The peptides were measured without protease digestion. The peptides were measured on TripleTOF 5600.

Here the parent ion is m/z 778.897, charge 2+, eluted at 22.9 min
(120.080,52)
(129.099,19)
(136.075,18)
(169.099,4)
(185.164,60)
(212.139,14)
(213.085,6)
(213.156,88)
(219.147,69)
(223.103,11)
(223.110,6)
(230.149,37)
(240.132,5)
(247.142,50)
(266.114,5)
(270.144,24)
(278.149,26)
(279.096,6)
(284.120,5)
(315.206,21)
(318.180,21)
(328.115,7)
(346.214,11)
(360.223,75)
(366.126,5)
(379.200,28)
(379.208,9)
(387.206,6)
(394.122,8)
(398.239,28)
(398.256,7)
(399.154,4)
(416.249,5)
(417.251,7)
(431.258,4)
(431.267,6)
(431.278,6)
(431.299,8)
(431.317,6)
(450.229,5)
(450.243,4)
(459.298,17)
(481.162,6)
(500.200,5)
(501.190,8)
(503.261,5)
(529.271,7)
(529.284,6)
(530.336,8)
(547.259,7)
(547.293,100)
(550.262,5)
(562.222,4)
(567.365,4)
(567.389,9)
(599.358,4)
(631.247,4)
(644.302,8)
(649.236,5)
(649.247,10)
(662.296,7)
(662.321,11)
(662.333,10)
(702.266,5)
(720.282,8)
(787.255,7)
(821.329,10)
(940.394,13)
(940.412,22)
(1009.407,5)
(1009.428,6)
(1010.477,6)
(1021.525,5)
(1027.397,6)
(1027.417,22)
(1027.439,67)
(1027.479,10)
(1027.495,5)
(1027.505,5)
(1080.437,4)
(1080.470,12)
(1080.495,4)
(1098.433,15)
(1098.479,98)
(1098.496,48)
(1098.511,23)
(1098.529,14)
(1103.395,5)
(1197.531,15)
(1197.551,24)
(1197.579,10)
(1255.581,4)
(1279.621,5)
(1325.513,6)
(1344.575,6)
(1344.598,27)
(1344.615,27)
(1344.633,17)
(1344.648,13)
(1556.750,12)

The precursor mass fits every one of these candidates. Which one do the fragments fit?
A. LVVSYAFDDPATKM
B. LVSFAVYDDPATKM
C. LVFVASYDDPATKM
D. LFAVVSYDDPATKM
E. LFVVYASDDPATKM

C

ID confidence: 99%
Fragment assignments:
y2: 278.149
y3: 379.200
y4: 450.243
y5: 547.293
y6: 662.321
y8: 940.412
y9: 1027.439
y10: 1098.479
y11: 1197.551
y12: 1344.615
b2: 213.156
b3: 360.223
b4: 459.298
b5: 530.336
b9: 1010.477
b12: 1279.621
y5-H2O: 529.284
y6-H2O: 644.302
y9-H2O: 1009.428
y10-H2O: 1080.470
b6-H2O: 599.358
a2: 185.164
a4: 431.299
parent: 1556.750
int(PA): 169.099
int(TK-H2O): 212.139
int(DP): 213.085
int(VF-CO): 219.147
int(TK): 230.149
int(VF): 247.142
int(PAT): 270.144
int(YD): 279.096
int(DPA): 284.120
int(FVA): 318.180
int(DDP): 328.115
int(VFV): 346.214
int(SYD): 366.126
int(YDD): 394.122
int(PATK): 398.239
int(DDPA): 399.154
int(VFVA): 417.251
int(SYDD): 481.162
imm(F): 120.080
imm(Y): 136.075